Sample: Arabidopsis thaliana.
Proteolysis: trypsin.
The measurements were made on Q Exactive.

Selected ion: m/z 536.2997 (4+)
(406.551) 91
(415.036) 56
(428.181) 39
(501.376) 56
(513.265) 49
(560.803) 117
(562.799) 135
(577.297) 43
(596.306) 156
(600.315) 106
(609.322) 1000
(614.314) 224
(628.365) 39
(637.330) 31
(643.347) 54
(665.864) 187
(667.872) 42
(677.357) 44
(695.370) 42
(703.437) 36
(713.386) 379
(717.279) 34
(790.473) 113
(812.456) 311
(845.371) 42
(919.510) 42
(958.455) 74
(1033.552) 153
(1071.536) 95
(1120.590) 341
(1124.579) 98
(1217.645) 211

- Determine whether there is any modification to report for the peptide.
  Nope.

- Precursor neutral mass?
  It is 2141.170 Da, since (m/z − 1.00728) × 4 gives that value.

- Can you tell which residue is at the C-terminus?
  Lysine, K.

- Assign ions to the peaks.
    406.551 y11^3+
  428.181 PSNE internal
  501.376 y4
  513.265 b5
  560.803 y10^2+
  596.306 b6-H2O
  600.315 y11-H2O^2+
  609.322 y11^2+
  614.314 b6
  665.864 y12^2+
  695.370 b7-H2O
  703.437 y6
  713.386 b7
  790.473 y7
  812.456 b8
  919.510 y8
  1033.552 y9
  1120.590 y10
  1217.645 y11

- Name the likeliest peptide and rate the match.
  1) KAEPSTVVLPSNESSDKLLK (99%)